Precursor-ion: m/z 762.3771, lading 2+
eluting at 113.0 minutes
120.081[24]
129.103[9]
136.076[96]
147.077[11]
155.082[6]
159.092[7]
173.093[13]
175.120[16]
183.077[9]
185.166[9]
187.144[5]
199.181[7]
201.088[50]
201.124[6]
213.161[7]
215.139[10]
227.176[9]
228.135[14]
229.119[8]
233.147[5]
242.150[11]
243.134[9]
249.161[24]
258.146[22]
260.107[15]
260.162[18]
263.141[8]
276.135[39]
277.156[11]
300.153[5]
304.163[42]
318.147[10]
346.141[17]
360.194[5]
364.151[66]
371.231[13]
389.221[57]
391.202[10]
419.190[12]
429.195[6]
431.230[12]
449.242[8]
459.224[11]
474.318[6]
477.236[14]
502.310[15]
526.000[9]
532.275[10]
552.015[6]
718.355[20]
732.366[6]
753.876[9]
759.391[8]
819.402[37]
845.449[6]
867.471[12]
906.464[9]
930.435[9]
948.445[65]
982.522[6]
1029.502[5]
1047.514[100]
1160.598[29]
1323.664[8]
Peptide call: EAYIVETWIDER (prob. 0.99)
Modifications: none | Calculated monoisotopic mass: 1522.7304 Da | Precursor mass error: +6.1 ppm | Intensity explained: 62% | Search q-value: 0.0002 | Protein's organism: Nematostella vectensis | Measured neutral mass: 1522.740 Da | Residues whose order the peaks leave open: E1-A2
Peak assignments: 1047.514: y8, 136.076: immonium Y, 364.151: b3, 948.445: y7, 201.088: b2, 304.163: y2, 819.402: y6, 1160.598: y9, 249.161: int YI-CO, 718.355: y5, 346.141: b3-H2O, 175.120: y1, 477.236: b4, 173.093: a2, 419.190: y3, 459.224: b4-H2O, 277.156: int YI, 532.275: y4, 183.077: b2-H2O, 930.435: y7-H2O, 185.166: int IV-CO, 449.242: a4, 229.119: int VE, 1323.664: y10, 159.092: immonium W, 213.161: int IV, 201.124: int VE-CO, 1029.502: y8-H2O

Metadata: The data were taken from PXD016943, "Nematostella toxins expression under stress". The sample was taken from Nematostella vectensis. Cleavage enzyme: trypsin. Instrument: Q Exactive, HCD.